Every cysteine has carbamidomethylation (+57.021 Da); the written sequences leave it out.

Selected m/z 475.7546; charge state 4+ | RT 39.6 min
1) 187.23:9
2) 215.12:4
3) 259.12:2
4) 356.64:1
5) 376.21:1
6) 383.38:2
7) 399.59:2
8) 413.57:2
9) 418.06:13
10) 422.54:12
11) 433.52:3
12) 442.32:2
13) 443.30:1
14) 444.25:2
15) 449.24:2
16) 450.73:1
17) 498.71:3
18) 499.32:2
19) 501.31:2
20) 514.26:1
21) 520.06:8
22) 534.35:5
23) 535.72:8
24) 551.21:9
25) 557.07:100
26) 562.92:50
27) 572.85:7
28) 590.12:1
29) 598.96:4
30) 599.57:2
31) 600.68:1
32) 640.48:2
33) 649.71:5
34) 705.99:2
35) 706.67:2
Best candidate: TIQM[Oxidation]LTEAVKEGSLHAR - confident
Calculated monoisotopic mass: 1898.9884 Da | Cleavages seen: 7 of 16 | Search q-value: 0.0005 | Organism: Mus musculus | Precursor neutral mass: 1898.989 Da | Order not fixed by the main ion series: T1-I2, L5-T6, K10-R17
Assigned peaks: 449.24: y8 2+, 498.71: y9 2+, 534.35: y10 2+, 598.96: y11 2+, 705.99: y13 2+, 520.06: y14 3+, 562.92: y15 3+, 215.12: b2, 187.23: a2

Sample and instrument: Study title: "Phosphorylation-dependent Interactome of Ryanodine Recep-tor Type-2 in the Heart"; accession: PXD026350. Derived from Mus musculus. Conditions of this sample: material: heart ventricle lysate; treatment: anti-RyR2 antibody. Enzyme: trypsin. How were the spectra acquired? On LTQ Orbitrap Discovery, using CID. Fragment m/z values are accurate only to about 0.5.